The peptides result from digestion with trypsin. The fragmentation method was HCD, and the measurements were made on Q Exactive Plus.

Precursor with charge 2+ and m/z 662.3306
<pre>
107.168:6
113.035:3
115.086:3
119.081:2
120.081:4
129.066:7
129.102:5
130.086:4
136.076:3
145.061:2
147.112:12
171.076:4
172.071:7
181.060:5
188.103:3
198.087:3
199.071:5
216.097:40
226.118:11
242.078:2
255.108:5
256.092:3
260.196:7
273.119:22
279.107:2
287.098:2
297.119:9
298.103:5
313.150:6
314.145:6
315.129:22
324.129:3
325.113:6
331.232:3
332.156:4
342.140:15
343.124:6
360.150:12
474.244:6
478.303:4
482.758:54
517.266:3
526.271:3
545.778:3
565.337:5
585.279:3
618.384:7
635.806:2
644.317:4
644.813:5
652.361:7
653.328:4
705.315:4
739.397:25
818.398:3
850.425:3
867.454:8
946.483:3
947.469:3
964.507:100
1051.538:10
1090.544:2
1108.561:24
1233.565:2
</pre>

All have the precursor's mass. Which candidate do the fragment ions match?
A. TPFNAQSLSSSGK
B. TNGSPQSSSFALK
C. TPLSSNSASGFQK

TNGSPQSSSFALK, candidate B.

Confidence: 0.99
Labelled peaks: 964.51 y_9; 482.76 y_9 2+; 216.10 b_2; 739.40 y_7; 1108.56 y_11; 273.12 b_3; 342.14 b_4-H2O; 147.11 y_1; 360.15 b_4; 226.12 internal-PQ; 1051.54 y_10; 867.45 y_8; 260.20 y_2; 652.36 y_6; 172.07 internal-NG; 343.12 b_4-NH3; 474.24 y_9-NH3 2+; 313.15 internal-SPQ; 129.10 y_1-H2O; 255.11 b_3-H2O; 199.07 b_2-NH3; 565.34 y_5; 120.08 immonium F; 478.30 y_4; 130.09 y_1-NH3; 332.16 a_4; 653.33 prec-H2O 2+; 850.43 y_8-NH3; 198.09 b_2-H2O; 188.10 a_2; 331.23 y_3; 545.78 y_11-H2O 2+; 526.27 y_10 2+; 256.09 b_3-NH3; 517.27 y_10-H2O 2+; 145.06 internal-GS; 1090.54 y_11-H2O